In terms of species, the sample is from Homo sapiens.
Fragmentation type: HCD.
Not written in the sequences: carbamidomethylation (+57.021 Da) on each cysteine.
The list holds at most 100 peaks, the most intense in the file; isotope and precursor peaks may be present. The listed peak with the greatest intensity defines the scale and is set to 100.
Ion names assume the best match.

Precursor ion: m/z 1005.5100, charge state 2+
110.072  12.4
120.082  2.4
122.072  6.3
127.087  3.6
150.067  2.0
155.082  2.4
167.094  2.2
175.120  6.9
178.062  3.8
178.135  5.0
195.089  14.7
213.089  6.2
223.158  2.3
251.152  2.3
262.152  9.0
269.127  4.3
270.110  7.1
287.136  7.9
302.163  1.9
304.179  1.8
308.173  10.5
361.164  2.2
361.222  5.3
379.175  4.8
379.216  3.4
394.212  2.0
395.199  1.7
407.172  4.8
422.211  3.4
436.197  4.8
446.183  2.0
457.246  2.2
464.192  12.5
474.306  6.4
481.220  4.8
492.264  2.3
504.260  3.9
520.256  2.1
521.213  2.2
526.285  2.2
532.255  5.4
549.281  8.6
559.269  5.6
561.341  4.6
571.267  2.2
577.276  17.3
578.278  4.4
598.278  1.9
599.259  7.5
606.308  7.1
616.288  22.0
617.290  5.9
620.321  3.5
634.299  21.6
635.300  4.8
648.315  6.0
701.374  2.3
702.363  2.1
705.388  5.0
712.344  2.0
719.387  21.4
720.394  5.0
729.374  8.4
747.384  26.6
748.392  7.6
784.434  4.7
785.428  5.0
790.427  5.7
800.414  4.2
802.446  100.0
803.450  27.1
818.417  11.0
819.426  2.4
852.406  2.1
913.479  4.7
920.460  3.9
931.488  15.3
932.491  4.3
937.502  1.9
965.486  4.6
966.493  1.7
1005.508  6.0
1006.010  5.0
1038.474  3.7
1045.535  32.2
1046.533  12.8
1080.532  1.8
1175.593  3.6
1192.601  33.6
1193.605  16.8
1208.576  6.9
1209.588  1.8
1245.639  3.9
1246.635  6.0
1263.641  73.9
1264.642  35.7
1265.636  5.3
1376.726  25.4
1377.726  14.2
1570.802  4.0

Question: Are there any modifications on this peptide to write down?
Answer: No.

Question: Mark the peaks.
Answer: y1 at 175.120, y2 at 262.152, y3 at 361.222, y4 at 474.306, y5 at 561.341, y7 at 705.388, y8 at 802.446, y9 at 931.488, y10 at 1045.535, y11 at 1192.601, y12 at 1263.641, y13 at 1376.726, y15 at 1570.802, y18(2+) at 920.460, b7 at 634.299, b8 at 747.384, b9 at 818.417, b10 at 965.486, b12 at 1208.576, y8-H2O at 784.434, y8-NH3 at 785.428, y9-H2O at 913.479, y12-H2O at 1245.639, b7-H2O at 616.288, b8-H2O at 729.374, b9-H2O at 800.414, a8 at 719.387, a9 at 790.427, p(2+) at 1005.508, internal GP-CO at 127.087, internal GP at 155.082, internal GH-CO at 167.094, internal GH at 195.089, internal PD at 213.089, internal HI-CO at 223.158, internal HI at 251.152, internal GPD at 270.110, internal GHI at 308.173, internal PDGH at 407.172, internal PDGHI at 520.256, Imm-H at 110.072, Imm-F at 120.082, b7-H2O M+1 at 617.290, b7 M+1 at 635.300, a8 M+1 at 720.394, b8 M+1 at 748.392, y8 M+1 at 803.450, b9 M+1 at 819.426, y9 M+1 at 932.491, b10 M+1 at 966.493, p(2+) M+1 at 1006.010, y10 M+1 at 1046.533, y11 M+1 at 1193.605, b12 M+1 at 1209.588, y12 M+1 at 1264.642, y12 M+2 at 1265.636, y13 M+1 at 1377.726

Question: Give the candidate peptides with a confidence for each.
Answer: GIGPDGHIAFNEPGSSLVSR
Probability: 99%

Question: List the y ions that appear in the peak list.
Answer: y1, y2, y3, y4, y5, y7, y8, y9, y10, y11, y12, y13, y15 and y18.

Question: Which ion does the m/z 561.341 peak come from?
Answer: The signal at m/z 561.341 is annotated y5: the last 5 residues (SLVSR), charge 1+.

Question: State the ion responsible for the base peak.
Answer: m/z 802.446, ion y8, the last 8 residues (PGSSLVSR), charge 1+.